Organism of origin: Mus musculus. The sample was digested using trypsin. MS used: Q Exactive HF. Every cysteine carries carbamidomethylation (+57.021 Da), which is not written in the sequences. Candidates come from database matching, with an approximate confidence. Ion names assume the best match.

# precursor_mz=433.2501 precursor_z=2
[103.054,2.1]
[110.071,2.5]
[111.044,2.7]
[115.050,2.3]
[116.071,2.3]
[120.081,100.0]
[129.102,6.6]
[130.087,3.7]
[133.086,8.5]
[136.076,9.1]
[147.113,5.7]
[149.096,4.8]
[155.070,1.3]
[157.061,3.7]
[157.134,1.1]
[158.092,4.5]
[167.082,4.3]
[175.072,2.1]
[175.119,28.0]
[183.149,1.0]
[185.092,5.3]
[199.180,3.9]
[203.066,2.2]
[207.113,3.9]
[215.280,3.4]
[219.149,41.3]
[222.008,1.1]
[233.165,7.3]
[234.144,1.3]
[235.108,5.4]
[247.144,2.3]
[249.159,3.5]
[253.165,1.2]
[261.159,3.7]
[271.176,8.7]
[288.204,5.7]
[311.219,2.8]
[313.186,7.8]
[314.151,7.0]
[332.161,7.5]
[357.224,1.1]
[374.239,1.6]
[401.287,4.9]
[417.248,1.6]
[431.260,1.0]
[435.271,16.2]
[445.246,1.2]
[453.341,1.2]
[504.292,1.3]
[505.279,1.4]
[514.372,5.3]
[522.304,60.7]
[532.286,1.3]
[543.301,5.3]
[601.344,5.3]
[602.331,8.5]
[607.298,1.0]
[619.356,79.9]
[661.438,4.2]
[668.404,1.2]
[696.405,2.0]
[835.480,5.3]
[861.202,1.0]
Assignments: imm(F) = 120.081, y5 = 619.356, y4 = 522.304, a2 = 219.149, y1 = 175.119, y3 = 435.271, y2-NH3 = 271.176, y5-NH3 = 602.331, PSF internal = 332.161, FL-CO internal = 233.165, PSF-H2O internal = 314.151, y2 = 288.204, SF internal = 235.108, y5-H2O = 601.344, PS internal = 185.092, y1-NH3 = 158.092, PS-H2O internal = 167.082, SF-CO internal = 207.113, FL internal = 261.159, b2 = 247.144, y4-NH3 = 505.279, y4-H2O = 504.292, PSFL internal = 445.246
Matches:
  FVPSFLR: 99%
PTMs: none
Calculated mass: 864.4858 Da
Cleavages seen: 5 of 6
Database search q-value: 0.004
Precursor neutral mass: 864.486 Da
Cleavage: one end was not made by the enzyme
Order taken from the database: F1-V2